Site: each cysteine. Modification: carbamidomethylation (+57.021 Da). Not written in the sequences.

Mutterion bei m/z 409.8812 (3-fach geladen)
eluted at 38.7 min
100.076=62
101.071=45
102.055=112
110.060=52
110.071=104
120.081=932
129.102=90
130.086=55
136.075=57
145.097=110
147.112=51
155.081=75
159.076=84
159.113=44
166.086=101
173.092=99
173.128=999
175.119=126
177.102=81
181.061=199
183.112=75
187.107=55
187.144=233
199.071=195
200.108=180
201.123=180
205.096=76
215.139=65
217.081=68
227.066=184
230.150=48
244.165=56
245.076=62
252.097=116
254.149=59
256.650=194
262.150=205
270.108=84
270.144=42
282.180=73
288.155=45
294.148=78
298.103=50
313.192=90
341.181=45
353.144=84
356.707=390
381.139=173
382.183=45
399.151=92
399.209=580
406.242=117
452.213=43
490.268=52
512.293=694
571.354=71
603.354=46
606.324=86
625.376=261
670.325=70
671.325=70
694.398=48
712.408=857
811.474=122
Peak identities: 175.119 [y1] | 262.150 [y2] | 399.209 [y3] | 200.108 [y3 2+] | 512.293 [y4] | 256.650 [y4 2+] | 625.376 [y5] | 313.192 [y5 2+] | 712.408 [y6] | 356.707 [y6 2+] | 811.474 [y7] | 406.242 [y7 2+] | 245.076 [b2] | 382.183 [y3-NH3] | 694.398 [y6-H2O] | 227.066 [b2-H2O] | 298.103 [b3-H2O] | 399.151 [b4-H2O] | 102.055 [a1] | 217.081 [a2] | 145.097 [internal-AT-CO] | 155.081 [internal-AT-H2O] | 159.113 [internal-VS-CO] | 173.092 [internal-AT] | 173.128 [internal-TV-CO] | 183.112 [internal-TV-H2O] | 187.107 [internal-VS] | 201.123 [internal-TV] | 270.144 [internal-TVS-H2O] | 288.155 [internal-TVS] | 110.071 [H immonium]
Sequence: EDATVSIIHSR - very strong, 99%
Molecular formula: C51H86N16O19
Monoisotopic mass: 1226.6255 Da
Error: -3.0 ppm
Explained intensity: 63%
Bond coverage: 8 of 10
Measured neutral mass: 1226.622 Da
Order not shown by the fragments: E1-D2, A3-T4

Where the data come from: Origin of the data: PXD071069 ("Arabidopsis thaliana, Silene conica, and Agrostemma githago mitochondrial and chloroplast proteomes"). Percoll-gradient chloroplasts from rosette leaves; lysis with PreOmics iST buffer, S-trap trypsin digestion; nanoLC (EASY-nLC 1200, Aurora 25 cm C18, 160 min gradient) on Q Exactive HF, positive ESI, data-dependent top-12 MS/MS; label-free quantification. Recorded for this sample: organism: Arabidopsis thaliana; strain: Col-0; material: purified chloroplasts from rosette leaves; time: about 9 weeks after sowing; medium: potting mix, short day (10 h light); extract: PreOmics iST lysis, S-trap tryptic digest. The proteins had been digested by trypsin. Instrument: Q Exactive HF; fragmentation: HCD.